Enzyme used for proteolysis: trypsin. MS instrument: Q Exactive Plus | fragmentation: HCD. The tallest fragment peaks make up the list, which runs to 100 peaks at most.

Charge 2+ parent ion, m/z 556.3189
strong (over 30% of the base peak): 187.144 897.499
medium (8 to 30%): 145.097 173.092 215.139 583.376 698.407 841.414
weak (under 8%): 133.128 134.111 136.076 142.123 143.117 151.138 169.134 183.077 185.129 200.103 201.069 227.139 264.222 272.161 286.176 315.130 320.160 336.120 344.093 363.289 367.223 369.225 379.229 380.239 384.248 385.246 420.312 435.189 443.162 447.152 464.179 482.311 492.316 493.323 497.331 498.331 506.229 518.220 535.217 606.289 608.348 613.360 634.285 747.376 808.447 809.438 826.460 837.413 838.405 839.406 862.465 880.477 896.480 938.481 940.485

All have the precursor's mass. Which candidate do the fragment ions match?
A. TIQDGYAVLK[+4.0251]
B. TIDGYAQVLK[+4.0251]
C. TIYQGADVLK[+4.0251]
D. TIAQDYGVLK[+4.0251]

D, which is TIAQDYGVLK[+4.0251]. Match counts for b and y ions: 5 for A, 5 for B, 5 for C and 10 for D.

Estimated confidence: very strong, 99%
Interpreted peaks: 187.144 = a2 | 897.499 = y8 | 215.139 = b2 | 698.407 = y6 | 583.376 = y5 | 826.460 = y7 | 420.312 = y4 | 264.222 = y2 | 809.438 = y7-NH3 | 200.103 = AQ internal | 435.189 = DYGV internal | 151.138 = y1 | 315.130 = AQD internal | 185.129 = IA internal | 336.120 = DYG internal | 133.128 = y1-H2O | 363.289 = y3 | 808.447 = y7-H2O | 134.111 = y1-NH3 | 286.176 = b3 | 880.477 = y8-NH3 | 320.160 = YGV internal | 464.179 = QDYG internal | 136.076 = imm Y